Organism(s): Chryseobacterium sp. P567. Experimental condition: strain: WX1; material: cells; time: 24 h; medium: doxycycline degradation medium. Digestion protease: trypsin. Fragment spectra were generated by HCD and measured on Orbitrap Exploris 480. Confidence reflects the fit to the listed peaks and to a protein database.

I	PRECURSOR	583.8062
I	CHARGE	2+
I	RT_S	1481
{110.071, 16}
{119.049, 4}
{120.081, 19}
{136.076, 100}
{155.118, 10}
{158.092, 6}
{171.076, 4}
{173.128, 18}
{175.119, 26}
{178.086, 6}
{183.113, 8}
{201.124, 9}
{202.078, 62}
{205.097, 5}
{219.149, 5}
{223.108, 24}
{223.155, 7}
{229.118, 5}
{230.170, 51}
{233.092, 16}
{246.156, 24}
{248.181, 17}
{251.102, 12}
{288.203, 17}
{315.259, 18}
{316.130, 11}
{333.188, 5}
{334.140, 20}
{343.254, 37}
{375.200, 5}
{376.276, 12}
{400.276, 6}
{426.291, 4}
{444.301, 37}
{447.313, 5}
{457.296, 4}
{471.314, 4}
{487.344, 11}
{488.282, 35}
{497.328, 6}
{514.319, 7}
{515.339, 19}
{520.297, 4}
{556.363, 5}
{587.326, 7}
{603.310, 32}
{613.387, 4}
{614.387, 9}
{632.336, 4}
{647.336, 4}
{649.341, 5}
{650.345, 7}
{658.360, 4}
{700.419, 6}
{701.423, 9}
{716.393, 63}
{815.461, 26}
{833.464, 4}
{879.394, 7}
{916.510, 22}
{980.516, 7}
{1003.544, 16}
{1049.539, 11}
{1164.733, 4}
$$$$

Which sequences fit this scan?
YSTVIDIEAR [99%]

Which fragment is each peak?
136.08  Imm-Y
158.09  y1-17
173.13  internal-TV-28
175.12  y1
183.11  internal-TV-18
201.12  internal-TV
223.11  a2
229.12  internal-ID
233.09  b2-18
246.16  y2
251.10  b2
334.14  b3-18
375.20  y3
488.28  y4
603.31  y5
716.39  y6
815.46  y7
916.51  y8
1003.54  y9